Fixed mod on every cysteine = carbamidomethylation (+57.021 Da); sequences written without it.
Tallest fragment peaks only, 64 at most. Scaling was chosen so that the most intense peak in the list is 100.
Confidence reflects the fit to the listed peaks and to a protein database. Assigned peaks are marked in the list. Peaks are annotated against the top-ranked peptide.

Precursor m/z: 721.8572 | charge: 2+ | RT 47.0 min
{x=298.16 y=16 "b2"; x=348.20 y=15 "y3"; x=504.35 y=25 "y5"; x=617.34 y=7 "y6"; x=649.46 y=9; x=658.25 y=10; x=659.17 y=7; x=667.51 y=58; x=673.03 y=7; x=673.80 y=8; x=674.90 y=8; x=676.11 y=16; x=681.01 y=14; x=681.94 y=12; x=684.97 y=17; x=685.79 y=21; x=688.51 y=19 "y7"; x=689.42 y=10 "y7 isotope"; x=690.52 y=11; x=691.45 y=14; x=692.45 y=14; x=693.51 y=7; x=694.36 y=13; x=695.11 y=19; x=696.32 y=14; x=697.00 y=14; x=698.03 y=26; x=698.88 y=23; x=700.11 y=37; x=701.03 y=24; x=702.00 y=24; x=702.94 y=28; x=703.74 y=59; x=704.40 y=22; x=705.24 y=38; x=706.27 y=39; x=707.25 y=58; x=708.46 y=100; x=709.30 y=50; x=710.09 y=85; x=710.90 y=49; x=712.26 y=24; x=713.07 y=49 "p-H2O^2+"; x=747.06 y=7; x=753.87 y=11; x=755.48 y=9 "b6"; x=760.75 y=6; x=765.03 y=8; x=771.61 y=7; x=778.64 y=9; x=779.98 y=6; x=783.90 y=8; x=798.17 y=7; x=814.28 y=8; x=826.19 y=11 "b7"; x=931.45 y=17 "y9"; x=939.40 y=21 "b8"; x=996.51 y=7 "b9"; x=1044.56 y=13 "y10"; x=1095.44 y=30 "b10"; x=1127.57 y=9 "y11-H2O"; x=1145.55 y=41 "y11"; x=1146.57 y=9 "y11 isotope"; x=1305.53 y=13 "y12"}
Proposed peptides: {"HCTINEAIGVSNK": "99%"}
PTMs: only the fixed ones | Theoretical neutral mass: 1441.6984 Da | Mass error: +1.0 ppm | Bond coverage: 9 of 12 | Taxon: Saccharomyces cerevisiae | Observed mass: 1441.700 Da | Residues whose order the peaks leave open: N5-E6, S11-K13

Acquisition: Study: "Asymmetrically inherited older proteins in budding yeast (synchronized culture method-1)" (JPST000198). The biological material was derived from Saccharomyces cerevisiae. Recorded for this sample: material: daughter cells; treatment: alpha-factor synchronization; time: one cell cycle after G1 release; fraction: fraction 13. Enzyme: trypsin. The peptides were measured on LTQ Orbitrap. Expect fragment mass errors of up to 0.5 m/z.